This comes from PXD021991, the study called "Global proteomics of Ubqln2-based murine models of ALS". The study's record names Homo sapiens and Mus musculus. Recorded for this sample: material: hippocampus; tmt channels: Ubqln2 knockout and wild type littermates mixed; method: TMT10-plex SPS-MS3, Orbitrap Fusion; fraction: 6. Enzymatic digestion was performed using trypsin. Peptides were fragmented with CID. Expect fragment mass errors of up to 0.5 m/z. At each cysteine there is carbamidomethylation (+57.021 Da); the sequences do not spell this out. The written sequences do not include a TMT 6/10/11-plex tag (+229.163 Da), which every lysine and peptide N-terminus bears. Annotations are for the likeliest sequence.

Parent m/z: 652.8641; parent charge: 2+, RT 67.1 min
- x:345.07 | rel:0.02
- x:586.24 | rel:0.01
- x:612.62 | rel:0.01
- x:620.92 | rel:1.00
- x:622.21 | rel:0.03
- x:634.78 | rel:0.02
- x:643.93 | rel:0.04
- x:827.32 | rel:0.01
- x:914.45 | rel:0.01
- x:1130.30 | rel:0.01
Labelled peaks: {"345.07": "b1", "586.24": "b3", "643.93": "precursor-H2O++", "827.32": "b5"}
Putative peptide: DIQIQVM(ox)GR [0.90]
Calculated mass: 1303.7121 Da
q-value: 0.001
Neutral mass: 1303.714 Da